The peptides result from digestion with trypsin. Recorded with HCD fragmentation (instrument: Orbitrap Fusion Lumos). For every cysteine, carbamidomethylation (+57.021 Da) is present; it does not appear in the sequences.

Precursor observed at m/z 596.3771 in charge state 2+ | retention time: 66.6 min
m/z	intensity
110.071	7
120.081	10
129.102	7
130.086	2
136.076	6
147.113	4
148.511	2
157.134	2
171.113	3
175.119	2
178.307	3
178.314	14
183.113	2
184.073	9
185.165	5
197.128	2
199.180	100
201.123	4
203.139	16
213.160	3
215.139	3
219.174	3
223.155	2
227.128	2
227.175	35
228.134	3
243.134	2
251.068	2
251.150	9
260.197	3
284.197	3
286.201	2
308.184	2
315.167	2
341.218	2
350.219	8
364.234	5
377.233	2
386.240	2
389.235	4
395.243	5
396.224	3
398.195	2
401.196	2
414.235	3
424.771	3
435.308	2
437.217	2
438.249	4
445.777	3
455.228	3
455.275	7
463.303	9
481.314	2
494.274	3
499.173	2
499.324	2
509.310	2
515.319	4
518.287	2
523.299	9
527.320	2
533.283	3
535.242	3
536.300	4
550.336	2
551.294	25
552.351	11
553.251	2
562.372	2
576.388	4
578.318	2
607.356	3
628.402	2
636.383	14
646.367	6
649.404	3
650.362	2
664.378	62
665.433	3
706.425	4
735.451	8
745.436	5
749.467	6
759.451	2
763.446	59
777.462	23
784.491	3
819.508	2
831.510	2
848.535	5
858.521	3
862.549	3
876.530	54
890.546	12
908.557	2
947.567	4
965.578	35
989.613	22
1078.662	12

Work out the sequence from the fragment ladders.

The precursor ion (m/z 596.3771, charge 2+) has a neutral mass of 1190.740 Da.

y ions, from the C-terminus, starting at water plus a proton (19.018):
y2 203.139: +184.121 = possibly A + L/I (order not shown)
y? 552.351: +349.212 = a stretch that the mass alone does not identify
y? 665.433: +113.082 = L/I
y? 908.557: +243.124 = possibly D + K, or R + S (order not shown)
y? 965.578: +57.021 = G
y? 1078.662: +113.084 = L/I
Last y -> MH+ (whole peptide): 113.08 = L/I

Reading the b ions from the N-terminus, with a proton (1.007) as the start:
b2 227.175: +226.168 = a gap consistent with L/I + L/I
b3 284.197: +57.022 = G
b4 341.218: +57.021 = G
b6 527.320: +186.102 = possibly S + V (order not shown)
b8 777.462: +250.142 = possibly H + L/I (order not shown)
b9 890.546: +113.084 = L/I
b10 989.613: +99.067 = V
How far from the last b ion to MH+ minus water? 184.12 = possibly A + L/I (order not shown)

b 777.462 plus y 552.351 differs from the neutral mass plus two protons by 137.06 = H

Result: LLGG{186.102}LHLV{184.121}, incomplete where a mass is shown. Each L may be isoleucine.

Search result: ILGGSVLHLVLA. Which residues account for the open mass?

186.102: SV, 186.100 by calculation
184.121: LA, 184.121 by calculation
Peptide mass: 1190.739 Da (calculated).

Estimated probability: 99%
Fragment annotation: a2 at 199.180, y10 at 965.578, b2 at 227.175, b8 at 777.462, b10 at 989.613, y2 at 203.139, y11 at 1078.662, b9 at 890.546, y5 at 552.351, internal VLHL at 463.303, internal VLH at 350.219, immonium H at 110.071, a8 at 749.467, internal LHL at 364.234, b8(2+) at 389.235, y10-H2O at 947.567, b3 at 284.197, b9(2+) at 445.777, y6 at 665.433, a9 at 862.549, internal LGG at 228.134, b6 at 527.320, a6 at 499.324, y9 at 908.557, internal LGGS at 315.167, b6-H2O at 509.310, b8-H2O at 759.451, b4 at 341.218